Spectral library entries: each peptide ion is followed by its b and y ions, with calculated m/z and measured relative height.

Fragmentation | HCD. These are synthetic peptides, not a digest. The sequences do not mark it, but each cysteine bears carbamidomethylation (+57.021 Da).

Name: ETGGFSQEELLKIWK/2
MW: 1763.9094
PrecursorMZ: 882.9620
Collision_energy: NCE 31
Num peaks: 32
147.113 30 y1
231.098 8 b2
333.192 100 y2
345.140 15 b4
446.276 45 y3
492.209 11 b5
574.371 47 y4
579.241 3 b6
593.845 3 y9^2
637.361 18 y10^2
687.455 24 y5
707.299 4 b7
710.895 13 y11^2
739.406 12 y12^2
767.917 42 y13^2
800.539 18 y6
809.909 5 b14^2
818.441 13 y14^2
836.342 5 b8
929.582 22 y7
965.385 5 b9
1058.625 30 y8
1078.469 9 b10
1186.683 17 y9
1191.553 9 b11
1273.715 42 y10
1319.648 3 b12
1420.783 5 y11
1432.732 12 b13
1477.805 4 y12
1534.826 6 y13
1618.811 2 b14

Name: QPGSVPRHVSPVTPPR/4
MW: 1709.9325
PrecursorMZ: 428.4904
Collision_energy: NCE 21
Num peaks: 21
175.119 7 y1
185.116 16 y3^2
235.640 13 y4^2
272.172 12 y2
333.700 47 y6^2
349.189 2 b10^3
369.224 100 y3
377.216 3 y7^2
381.540 2 b11^3
414.563 1 b12^3
414.907 1 y11^3
430.230 2 b8^2
470.272 97 y4
495.948 3 y14^3
523.281 12 b10^2
528.299 3 y15^3
569.341 8 y5
621.341 7 b12^2
621.857 6 y11^2
666.393 18 y6
753.425 1 y7

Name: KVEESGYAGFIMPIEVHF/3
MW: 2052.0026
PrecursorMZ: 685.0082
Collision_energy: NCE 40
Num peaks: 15
166.086 48 y1
228.171 5 b2
303.145 100 y2
357.213 7 b3
371.200 12 y6^2
402.214 13 y3
531.256 9 y4
630.309 10 b6
644.340 10 y5
741.393 31 y6
793.373 14 b7
864.410 5 b8
872.433 12 y7
921.431 27 b9
1068.500 18 b10

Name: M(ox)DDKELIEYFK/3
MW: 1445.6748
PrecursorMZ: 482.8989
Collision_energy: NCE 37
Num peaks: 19
147.113 75 y1
253.599 1 b4^2
263.070 12 b2
294.181 100 y2
318.121 1 b5^2
350.189 1 y5^2
374.663 1 b6^2
378.097 14 b3
457.245 49 y3
506.192 9 b4
535.300 1 y8^2
586.287 63 y4
592.814 1 y9^2
635.234 29 b5
699.371 26 y5
748.318 17 b6
812.455 7 y6
861.402 1 b7
941.498 5 y7

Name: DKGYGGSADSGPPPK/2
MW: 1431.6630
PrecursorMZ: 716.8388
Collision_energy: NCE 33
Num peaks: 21
147.113 6 y1
244.129 31 b2
244.166 19 y2
301.151 22 b3
341.218 48 y3
438.271 49 y4
464.214 11 b4
495.293 11 y5
582.325 42 y6
659.325 23 y14^2
665.289 6 b7
697.352 14 y7
736.326 5 b8
768.389 10 y8
851.353 13 b9
855.421 11 y9
912.442 33 y10
969.464 100 y11
995.406 21 b11
1132.527 28 y12
1189.548 97 y13

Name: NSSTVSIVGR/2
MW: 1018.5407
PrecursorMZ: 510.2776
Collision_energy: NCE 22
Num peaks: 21
175.119 2 y1
202.082 64 b2
232.140 15 y2
289.114 8 b3
315.700 1 y6^2
331.209 21 y3
366.224 2 y7^2
390.162 8 b4
409.740 4 y8^2
444.293 16 y4
453.256 4 y9^2
489.230 8 b5
531.325 100 y5
576.262 3 b6
630.393 51 y6
689.346 1 b7
731.441 57 y7
788.415 2 b8
818.473 82 y8
845.436 1 b9
905.505 6 y9

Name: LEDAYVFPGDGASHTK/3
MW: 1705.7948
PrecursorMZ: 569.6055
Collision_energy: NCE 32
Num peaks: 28
147.113 2 y1
243.134 18 b2
248.160 5 y2
272.148 1 y5^2
300.659 1 y6^2
358.161 14 b3
385.219 7 y3
386.683 1 y8^2
429.198 8 b4
435.209 89 y9^2
472.251 8 y4
508.743 19 y10^2
543.289 3 y5
558.278 1 y11^2
592.261 13 b5
600.310 20 y6
639.809 1 y12^2
675.328 2 y13^2
691.330 9 b6
715.337 12 y7
732.841 1 y14^2
772.358 37 y8
797.363 1 y15^2
838.398 1 b7
869.411 100 y9
1016.480 24 y10
1115.548 6 y11
1278.611 1 y12

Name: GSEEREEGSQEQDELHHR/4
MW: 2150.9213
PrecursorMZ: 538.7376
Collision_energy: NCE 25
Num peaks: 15
145.061 19 b2
175.119 4 y1
397.855 4 y9^3
403.699 8 y6^2
409.170 5 b7^2
426.866 5 y10^3
467.728 5 y7^2
481.197 6 b9^2
532.249 29 y8^2
596.279 18 y9^2
626.949 33 y15^3
639.795 6 y10^2
668.305 25 y11^2
669.963 100 y16^3
817.332 5 b7

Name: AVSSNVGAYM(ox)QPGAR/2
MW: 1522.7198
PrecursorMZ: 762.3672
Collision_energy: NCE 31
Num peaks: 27
171.113 17 b2
175.119 4 y1
246.156 1 y2
258.145 7 b3
303.178 2 y3
345.177 1 b4
400.230 33 y4
419.697 1 y7^2
459.220 13 b5
483.727 1 y9^2
528.289 9 y5
533.261 3 y10^2
558.288 10 b6
615.310 1 b7
633.798 1 y12^2
675.324 13 y6
677.314 1 y13^2
686.347 1 b8
838.388 23 y7
849.410 1 b9
909.425 14 y8
966.446 100 y9
996.445 1 b10
1065.515 17 y10
1179.557 8 y11
1266.590 4 y12
1353.622 9 y13

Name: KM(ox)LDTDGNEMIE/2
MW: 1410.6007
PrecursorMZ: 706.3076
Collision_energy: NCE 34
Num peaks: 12
148.060 69 y1
261.145 100 y2
389.222 7 b3
446.197 8 b8^2
504.249 11 b4
510.719 23 b9^2
605.296 7 b5
720.323 9 b6
777.345 16 b7
891.388 21 b8
1020.430 43 b9
1151.471 23 b10

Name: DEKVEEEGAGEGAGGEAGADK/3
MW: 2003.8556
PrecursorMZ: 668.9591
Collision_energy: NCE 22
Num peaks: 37
245.077 4 b2
262.140 6 y2
388.183 9 y9^2
390.198 9 y4
416.693 19 y10^2
458.698 6 b8^2
461.235 9 y5
472.240 5 b4
481.215 7 y11^2
494.217 17 b9^2
509.725 20 y12^2
522.728 12 b10^2
545.244 4 y13^2
573.755 9 y14^2
587.249 27 b11^2
590.278 7 y6
601.283 10 b5
615.760 33 b12^2
638.276 6 y15^2
647.299 26 y7
651.278 40 b13^2
679.789 9 b14^2
704.321 100 y8
730.325 8 b6
772.821 4 b16^2
775.358 25 y9
808.340 5 b17^2
832.380 66 y10
859.368 9 b7
872.369 5 b19^2
916.389 10 b8
961.422 6 y11
987.427 22 b9
1018.444 10 y12
1044.448 12 b10
1173.491 9 b11
1230.512 4 b12

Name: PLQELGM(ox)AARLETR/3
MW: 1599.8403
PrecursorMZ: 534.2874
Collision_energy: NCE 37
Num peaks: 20
175.119 23 y1
211.144 39 b2
276.167 100 y2
337.701 2 y5^2
339.203 16 b3
373.219 3 y6^2
405.209 4 y3
408.738 10 y7^2
468.245 8 b4
482.256 2 y8^2
510.766 19 y9^2
518.293 10 y4
567.308 21 y10^2
581.329 1 b5
631.830 29 y11^2
638.351 2 b6
674.394 1 y5
695.859 52 y12^2
752.401 30 y13^2
816.469 1 y7

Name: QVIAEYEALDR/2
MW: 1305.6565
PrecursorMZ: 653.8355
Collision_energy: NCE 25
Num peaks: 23
175.119 9 y1
228.134 49 b2
290.146 8 y2
341.218 18 b3
383.690 2 y6^2
403.230 8 y3
412.255 6 b4
448.211 1 y7^2
474.267 19 y4
483.730 5 y8^2
540.272 11 y9^2
541.298 3 b5
589.806 1 y10^2
603.310 29 y5
704.361 1 b6
766.373 72 y6
833.404 1 b7
895.416 55 y7
904.441 1 b8
966.453 91 y8
1017.525 1 b9
1079.537 100 y9
1178.605 4 y10